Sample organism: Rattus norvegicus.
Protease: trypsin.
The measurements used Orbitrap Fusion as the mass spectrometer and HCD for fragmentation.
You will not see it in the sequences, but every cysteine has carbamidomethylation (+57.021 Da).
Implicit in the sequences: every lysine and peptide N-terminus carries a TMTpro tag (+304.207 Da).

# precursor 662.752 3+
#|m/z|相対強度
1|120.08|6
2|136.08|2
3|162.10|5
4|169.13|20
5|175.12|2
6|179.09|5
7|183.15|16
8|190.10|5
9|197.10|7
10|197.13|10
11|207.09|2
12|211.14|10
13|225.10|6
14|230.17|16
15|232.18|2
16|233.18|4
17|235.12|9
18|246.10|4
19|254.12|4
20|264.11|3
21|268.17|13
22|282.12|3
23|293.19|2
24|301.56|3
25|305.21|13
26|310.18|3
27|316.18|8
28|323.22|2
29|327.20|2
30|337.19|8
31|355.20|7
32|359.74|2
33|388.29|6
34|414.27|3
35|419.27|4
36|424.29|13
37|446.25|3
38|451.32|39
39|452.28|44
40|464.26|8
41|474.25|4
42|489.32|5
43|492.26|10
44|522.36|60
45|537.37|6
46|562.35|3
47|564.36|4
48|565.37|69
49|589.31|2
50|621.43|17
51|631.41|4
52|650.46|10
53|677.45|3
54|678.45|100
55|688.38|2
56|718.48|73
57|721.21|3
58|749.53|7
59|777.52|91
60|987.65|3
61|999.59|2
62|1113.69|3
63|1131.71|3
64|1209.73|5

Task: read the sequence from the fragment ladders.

The precursor at m/z 662.752, charge 3+, has a neutral mass of 1985.234 Da.

y ions in order from the C-terminus, measured from water plus a proton (19.018):
y1 451.32: +432.30 = K(+304.21)
y2 522.36: +71.04 = A
y3 621.43: +99.07 = V
y4 718.48: +97.05 = P
y? 999.59: +281.11 = residues left unassigned
y? 1209.73: +210.14 = possibly L/I + P
The gap from the last y ion to the whole peptide (MH+) is 776.51, which corresponds to residues left unassigned

b ions: N-terminus first, starting mass one proton (1.007):
b1 452.28: +451.27 = F with the terminal +304.21
b2 565.37: +113.09 = L/I
b3 678.45: +113.08 = L/I
b4 777.52: +99.07 = V
b6 987.65: +210.13 = possibly L/I + P
b8 1131.71: +144.06 = possibly G + S

Between the cleavages of b 1131.71 and y 718.48, by the precursor mass: 137.06 = H

From these steps alone: FLLV<gap 210.13><gap 144.06>HPVAK. Each L may be isoleucine.

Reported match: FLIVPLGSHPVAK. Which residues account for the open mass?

210.13: PL, 210.137 by calculation
144.06: GS, 144.053 by calculation
Whole peptide: calculated 1985.232 Da, measured 1985.234.

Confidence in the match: 99%
Peak identities:
b3+	678.45
b4+	777.52
y4+	718.48
b2+	565.37
y2+	522.36
b1+	452.28
y1+	451.32
internal VP-CO	169.13
y3+	621.43
internal PL-CO	183.15
tag ion	305.21
internal PLG	268.17
a1+	424.29
internal PLGSH	492.26
a3+	650.46
internal PL	211.14
internal VP	197.13
internal HP	235.12
a4+	749.53
internal SH-CO	197.10
internal PLGS	355.20
a2+	537.37
Imm-F	120.08
internal SH	225.10
y9+	1209.73
b8+	1131.71
b6+	987.65
internal GSH	282.12
internal GSH-H2O	264.11
b8-H2O+	1113.69
internal SH-H2O	207.09
y4++	359.74
y7+	999.59
internal PLGSHP	589.31